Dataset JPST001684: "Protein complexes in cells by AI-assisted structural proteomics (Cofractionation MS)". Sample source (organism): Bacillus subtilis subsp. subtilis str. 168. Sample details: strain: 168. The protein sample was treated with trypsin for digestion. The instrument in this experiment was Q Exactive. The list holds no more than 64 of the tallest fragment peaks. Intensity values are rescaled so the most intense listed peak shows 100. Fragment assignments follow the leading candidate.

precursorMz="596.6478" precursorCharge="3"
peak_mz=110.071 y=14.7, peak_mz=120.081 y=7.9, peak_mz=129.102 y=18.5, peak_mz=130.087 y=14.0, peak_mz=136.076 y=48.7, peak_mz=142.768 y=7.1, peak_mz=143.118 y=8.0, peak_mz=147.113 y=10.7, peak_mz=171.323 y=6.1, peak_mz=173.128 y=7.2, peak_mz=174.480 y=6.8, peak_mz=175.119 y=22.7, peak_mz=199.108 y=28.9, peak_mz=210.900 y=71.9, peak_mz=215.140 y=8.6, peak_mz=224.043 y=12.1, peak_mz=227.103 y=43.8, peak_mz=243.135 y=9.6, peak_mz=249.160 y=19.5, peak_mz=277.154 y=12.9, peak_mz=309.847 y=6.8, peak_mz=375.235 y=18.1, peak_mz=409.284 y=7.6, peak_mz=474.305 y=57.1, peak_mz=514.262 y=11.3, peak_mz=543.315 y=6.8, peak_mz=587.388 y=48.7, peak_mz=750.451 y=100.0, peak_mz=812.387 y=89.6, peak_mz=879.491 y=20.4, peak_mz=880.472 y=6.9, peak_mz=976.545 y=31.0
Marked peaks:
m/z 175.119: y1 +R
m/z 375.235: y3 +TV
m/z 474.305: y4 +V
m/z 587.388: y5 +I
m/z 750.451: y6 +Y
m/z 879.491: y7 +E
m/z 976.545: y8 +P
m/z 243.135: b2 +IE
m/z 514.262: b4 +RD
m/z 812.387: b7 +PSN
m/z 215.140: a2
m/z 199.108: internal PE-CO
m/z 227.103: internal PE
m/z 249.160: internal YI-CO
m/z 277.154: internal YI
m/z 136.076: Y immonium
Interpretation: IERDPSNPEYIVTVR - 0.99
Modifications: none
Molecular formula: C78H126N22O26
Mass error: +0.1 ppm
Share of listed intensity explained: 73%
Observed mass: 1786.922 Da
Order not fixed by the main ion series: I1-E2, R3-D4, P5-N7, T13-V14